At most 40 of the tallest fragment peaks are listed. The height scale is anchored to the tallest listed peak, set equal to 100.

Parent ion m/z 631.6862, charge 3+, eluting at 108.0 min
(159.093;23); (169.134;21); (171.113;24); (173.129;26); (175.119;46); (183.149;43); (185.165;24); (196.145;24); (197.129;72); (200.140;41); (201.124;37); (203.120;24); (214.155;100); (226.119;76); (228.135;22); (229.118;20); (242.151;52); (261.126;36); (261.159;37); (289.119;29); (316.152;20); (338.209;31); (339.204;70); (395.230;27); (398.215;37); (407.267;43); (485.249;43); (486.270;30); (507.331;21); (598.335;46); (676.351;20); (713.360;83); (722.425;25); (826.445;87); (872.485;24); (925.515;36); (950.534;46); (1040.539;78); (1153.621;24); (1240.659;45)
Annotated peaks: 171.113 = int. LG; 173.129 = int. SL-CO; 201.124 = int. SL; 214.155 = a2; 229.118 = int. LD; 242.151 = b2; 261.159 = y2; 316.152 = int. SLD; 338.209 = b3-NH3; 395.230 = b4-NH3; 398.215 = y3; 485.249 = y4; 507.331 = b5-H2O; 598.335 = y5; 676.351 = y12-NH3^2+; 713.360 = y6; 722.425 = b7-H2O; 826.445 = y7; 925.515 = y8; 950.534 = b9-H2O; 1040.539 = y9; 1153.621 = y10; 1240.659 = y11
Possible peptides:
* QILGLQSLDVLDLSHNK, probability 99%
Modified residues: none | Formula: C83H141N23O27 | Theoretical neutral mass: 1892.0367 Da | Precursor mass error: +0.0 ppm | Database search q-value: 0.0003 | Protein: Leucine-rich repeat-containing protein 57 (101741815, A0A8R1WIS6) | Position in protein: 125-141 | Species: Bombyx mori | Stretches of unproven order: Q1-I2, L3-Q6, N16-K17

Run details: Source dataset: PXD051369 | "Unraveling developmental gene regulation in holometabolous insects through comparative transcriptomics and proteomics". Origin (species): Bombyx mori. The enzyme used for digestion was trypsin. Mass spectrometer Orbitrap Exploris 480, fragmentation HCD.